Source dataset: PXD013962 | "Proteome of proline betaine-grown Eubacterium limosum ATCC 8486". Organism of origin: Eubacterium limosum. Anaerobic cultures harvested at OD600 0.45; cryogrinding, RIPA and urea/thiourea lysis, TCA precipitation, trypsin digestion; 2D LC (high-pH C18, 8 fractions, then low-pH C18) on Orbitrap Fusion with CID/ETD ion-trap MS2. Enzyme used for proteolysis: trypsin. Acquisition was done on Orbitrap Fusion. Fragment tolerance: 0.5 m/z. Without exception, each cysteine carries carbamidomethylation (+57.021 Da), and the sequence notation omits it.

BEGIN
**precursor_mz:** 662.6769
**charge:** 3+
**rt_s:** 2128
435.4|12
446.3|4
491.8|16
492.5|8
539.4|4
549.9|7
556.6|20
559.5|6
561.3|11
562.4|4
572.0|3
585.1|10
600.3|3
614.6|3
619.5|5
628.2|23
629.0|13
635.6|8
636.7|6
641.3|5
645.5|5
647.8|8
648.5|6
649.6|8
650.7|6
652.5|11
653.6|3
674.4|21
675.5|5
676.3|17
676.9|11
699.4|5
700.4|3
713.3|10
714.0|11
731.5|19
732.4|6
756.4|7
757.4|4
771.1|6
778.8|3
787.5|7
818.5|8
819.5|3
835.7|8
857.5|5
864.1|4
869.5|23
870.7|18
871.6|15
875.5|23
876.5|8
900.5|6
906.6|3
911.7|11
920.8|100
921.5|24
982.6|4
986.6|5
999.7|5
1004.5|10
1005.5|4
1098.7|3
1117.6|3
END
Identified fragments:
435.4,b8(2+)
446.3,y4
491.8,b9(2+)
556.6,b10(2+)
559.5,y11(2+)
561.3,y5
562.4,y5 iso1
585.1,b11(2+)
600.3,b5
628.2,b12(2+)
674.4,y6
675.5,y6 iso1
699.4,b6
713.3,b14(2+) or y7-18
731.5,y7
732.4,y7 iso1
756.4,b7
757.4,b7 iso1
771.1,b15(2+)
818.5,y8
819.5,y8 iso1
869.5,b8
875.5,y9
876.5,y9 iso1
911.7,b18-18(2+)
920.8,b18(2+)
982.6,b9
1004.5,y10
1005.5,y10 iso1
1117.6,y11
Call: HFSDIVGIIEGSGLDEAVK
Confidence: near certain, 99%
Chemical formula: C88H140N22O30; Bond coverage: 12 of 18; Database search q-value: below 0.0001; Protein: Pyridinium-3,5-bisthiocarboxylic acid mononucleotide nickel insertion protein (larC, A0ABT5USZ5); Observed mass: 1985.009 Da